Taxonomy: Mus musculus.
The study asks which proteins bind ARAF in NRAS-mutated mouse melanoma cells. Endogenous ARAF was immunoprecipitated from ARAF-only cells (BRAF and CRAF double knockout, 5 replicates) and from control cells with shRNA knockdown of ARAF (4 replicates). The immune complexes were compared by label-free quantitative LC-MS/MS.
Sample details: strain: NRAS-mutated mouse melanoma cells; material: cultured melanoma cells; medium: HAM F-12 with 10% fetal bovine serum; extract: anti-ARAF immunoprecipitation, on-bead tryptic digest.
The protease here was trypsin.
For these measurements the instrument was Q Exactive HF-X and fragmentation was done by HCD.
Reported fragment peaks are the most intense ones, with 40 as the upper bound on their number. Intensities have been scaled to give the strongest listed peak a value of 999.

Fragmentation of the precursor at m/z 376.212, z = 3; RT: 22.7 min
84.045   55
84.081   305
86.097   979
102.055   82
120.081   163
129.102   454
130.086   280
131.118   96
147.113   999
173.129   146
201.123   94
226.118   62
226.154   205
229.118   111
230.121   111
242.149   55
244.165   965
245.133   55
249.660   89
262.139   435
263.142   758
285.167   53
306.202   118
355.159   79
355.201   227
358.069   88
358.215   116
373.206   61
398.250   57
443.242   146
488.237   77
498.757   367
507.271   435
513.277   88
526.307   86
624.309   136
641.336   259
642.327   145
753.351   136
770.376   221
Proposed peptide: LQRQLDEPK (99%)
Elemental formula: C48H83N15O16
Calculated monoisotopic mass: 1125.6142 Da
Share of listed intensity explained: 66%
Cleavages seen: 8 of 8
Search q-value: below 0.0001
From protein: Eukaryotic translation initiation factor 4B (Eif4b, Q8BGD9)
Ion assignments:
- imm(E-18), 84.045
- imm(K-17), 84.081
- imm(L/I), 86.097
- imm(E), 102.055
- y1-18, 129.102
- y1-17, 130.086
- y1, 147.113
- LD-28 internal, 201.123
- y2-18, 226.154
- LD internal, 229.118
- b2, 242.149
- y2, 244.165
- QR internal, 285.167
- y3-18, 355.201
- y3, 373.206
- b3, 398.250
- y7^2, 443.242
- y4, 488.237
- y8-17^2, 498.757
- y8^2, 507.271
- RQLD internal, 513.277
- b4, 526.307